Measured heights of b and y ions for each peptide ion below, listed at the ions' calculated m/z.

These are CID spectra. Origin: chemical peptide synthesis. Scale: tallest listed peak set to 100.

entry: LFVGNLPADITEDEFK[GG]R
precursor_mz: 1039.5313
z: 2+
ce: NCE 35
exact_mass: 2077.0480
mzs: [417.250,531.293,564.325,644.377,693.368,717.847,774.389,808.395,812.466,859.921,909.455,927.493,937.437,982.989,1151.569,1266.596,1270.668,1337.633,1385.695,1434.686,1547.770,1661.813,1718.834,1903.944]
intensities: [2,3,5,12,12,11,5,9,1,6,20,3,6,7,11,7,1,3,1,100,6,2,2,2]
ann: ["b4","b5","y3","b6","y4","y11 2+","y12 2+","y5","b8","y14 2+","y15 2+","b9","y6","y16 2+","y8","y9","b12","y10","b13","y11","y12","y13","y14","b16"]

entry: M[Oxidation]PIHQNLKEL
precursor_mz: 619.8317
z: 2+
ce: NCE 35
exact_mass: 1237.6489
mzs: [245.095,261.145,372.716,389.239,425.716,441.246,489.763,495.238,497.788,502.324,554.284,850.424,978.519,994.568,1107.562]
intensities: [3,5,3,9,4,5,5,3,9,3,100,47,36,4,3]
ann: ["b2","y2","y6 2+","y3","b7 2+","y7 2+","b8 2+","b4","y8 2+","y4","b9 2+","b7","b8","y8","b9"]

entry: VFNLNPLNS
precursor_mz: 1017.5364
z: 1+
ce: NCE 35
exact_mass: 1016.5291
mzs: [333.177,361.187,430.230,474.271,544.273,588.314,657.357,685.367,771.400,798.451,912.494,918.468]
intensities: [7,6,100,7,26,96,11,11,9,40,100,4]
ann: ["y3","b3","y4","b4","y5","b5","y6","b6","y7","b7","b8","y8"]

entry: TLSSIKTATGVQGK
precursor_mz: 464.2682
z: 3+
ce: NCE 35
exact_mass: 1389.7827
mzs: [215.139,216.134,295.169,401.737,452.261,488.283,502.287,545.317,589.330]
intensities: [10,1,1,1,22,2,2,2,100]
ann: ["b2","y4 2+","y6 2+","b8 2+","b9 2+","y5","b5","y11 2+","y6"]

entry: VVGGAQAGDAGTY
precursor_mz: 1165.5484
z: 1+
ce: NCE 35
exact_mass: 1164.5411
mzs: [384.224,411.187,512.283,526.214,583.236,640.341,654.273,755.368,782.332,826.405,853.369,883.427,910.390,967.412,984.474,1066.480]
intensities: [2,1,8,2,30,12,21,57,24,75,7,27,8,100,96,4]
ann: ["b5","y4","b6","y5","y6","b8","y7","b9","y8","b10","y9","b11","y10","y11","b12","y12"]

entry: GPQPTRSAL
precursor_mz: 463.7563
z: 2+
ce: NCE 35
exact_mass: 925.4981
mzs: [155.081,283.140,290.171,319.174,380.193,386.719,398.209,435.246,446.272,547.320,637.342,644.373,724.374,772.431,795.411]
intensities: [2,9,1,1,2,2,49,3,7,2,3,100,2,8,6]
ann: ["b2","b3","y3","b6 2+","b4","y7 2+","b8 2+","y8 2+","y4","y5","b6","y6","b7","y7","b8"]

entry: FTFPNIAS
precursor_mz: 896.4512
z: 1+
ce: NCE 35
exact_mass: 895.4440
mzs: [396.192,501.267,607.287,648.335,720.372,791.409]
intensities: [14,80,4,42,100,73]
ann: ["b3","y5","b5","y6","b6","b7"]

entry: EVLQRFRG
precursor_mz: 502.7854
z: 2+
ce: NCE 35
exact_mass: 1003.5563
mzs: [229.118,232.140,332.188,342.202,379.209,388.730,438.264,465.269,470.261,626.362]
intensities: [8,5,3,3,18,13,100,36,5,5]
ann: ["b2","y2","y5 2+","b3","y3","y6 2+","y7 2+","b7 2+","b4","b5"]

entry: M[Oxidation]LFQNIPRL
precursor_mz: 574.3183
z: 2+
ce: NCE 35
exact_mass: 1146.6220
mzs: [261.127,288.203,370.724,385.256,408.195,444.259,498.340,500.801,508.771,536.254,612.383,650.297,740.441,763.381,860.433,887.510,1000.594]
intensities: [10,3,1,100,17,6,11,2,12,7,16,5,21,46,2,28,3]
ann: ["b2","y2","y6 2+","y3","b3","y7 2+","y4","y8 2+","b8 2+","b4","y5","b5","y6","b6","b7","y7","y8"]

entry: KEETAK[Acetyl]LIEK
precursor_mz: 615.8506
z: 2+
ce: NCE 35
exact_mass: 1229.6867
mzs: [258.145,276.155,365.193,372.237,387.187,389.239,421.735,422.761,478.277,487.282,488.235,502.324,542.798,551.803,559.272,672.429,729.378,743.466,842.462,844.514,955.546,973.556,1084.589,1102.599]
intensities: [33,24,4,2,6,26,4,2,2,3,5,35,4,4,8,19,21,18,36,34,78,57,54,100]
ann: ["b2","y2","b6 2+","y6 2+","b3","y3","b7 2+","y7 2+","b8 2+","y8 2+","b4","y4","b9 2+","y9 2+","b5","y5","b6","y6","b7","y7","b8","y8","b9","y9"]

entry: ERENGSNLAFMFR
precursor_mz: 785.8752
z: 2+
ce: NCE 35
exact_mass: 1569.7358
mzs: [286.151,322.187,394.170,415.194,453.228,486.231,493.250,521.761,529.237,559.765,578.782,586.258,600.296,625.285,643.303,671.333,673.290,698.819,721.354,898.460,900.417,971.454,985.492,1042.514,1118.522,1156.557,1249.563,1285.599,1396.631,1441.700]
intensities: [5,2,1,2,11,2,4,1,2,4,2,5,16,6,5,23,10,6,100,8,7,16,7,13,12,11,7,12,11,6]
ann: ["b2","y2","b7 2+","b3","y3","b9 2+","y8 2+","y9 2+","b4","b10 2+","y10 2+","b5","y4","b11 2+","y11 2+","y5","b6","b12 2+","y12 2+","y7","b8","b9","y8","y9","b10","y10","b11","y11","b12","y12"]

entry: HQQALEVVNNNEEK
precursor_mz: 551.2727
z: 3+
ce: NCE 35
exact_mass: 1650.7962
mzs: [233.114,260.124,276.155,289.656,354.177,374.167,394.183,403.711,405.198,423.701,453.246,465.220,473.235,510.267,519.241,537.757,567.289,578.305,624.310,633.284,688.831,707.347,747.327,753.353,806.416,846.395,905.484,945.464,1074.506]
intensities: [2,1,3,8,13,11,3,75,4,25,100,19,19,11,9,4,10,12,7,16,5,47,91,23,51,30,9,5,3]
ann: ["b4 2+","y4 2+","y2","b5 2+","b6 2+","y6 2+","b3","b7 2+","y3","y7 2+","b8 2+","b4","y8 2+","b9 2+","y4","y9 2+","b10 2+","b5","b11 2+","y5","b12 2+","b6","y6","b13 2+","b7","y7","b8","y8","y9"]

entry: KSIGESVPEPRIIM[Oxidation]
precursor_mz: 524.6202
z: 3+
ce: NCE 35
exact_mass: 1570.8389
mzs: [323.191,351.195,399.721,436.239,464.243,512.769,515.282,602.314,645.375,647.362,701.383,703.904,871.471,927.478]
intensities: [4,2,2,100,5,1,8,4,13,2,41,9,11,2]
ann: ["y5 2+","b7 2+","b8 2+","y7 2+","b9 2+","b10 2+","b5","b6","y5","b12 2+","b7","b13 2+","y7","b9"]

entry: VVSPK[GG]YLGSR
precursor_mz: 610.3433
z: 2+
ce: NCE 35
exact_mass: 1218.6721
mzs: [199.144,286.176,319.172,419.233,432.257,467.759,511.275,560.809,595.320,901.514,934.510,1021.543]
intensities: [2,2,3,3,2,60,100,3,3,2,8,12]
ann: ["b2","b3","y3","y6 2+","y4","y7 2+","y8 2+","y9 2+","y5","b7","y7","y8"]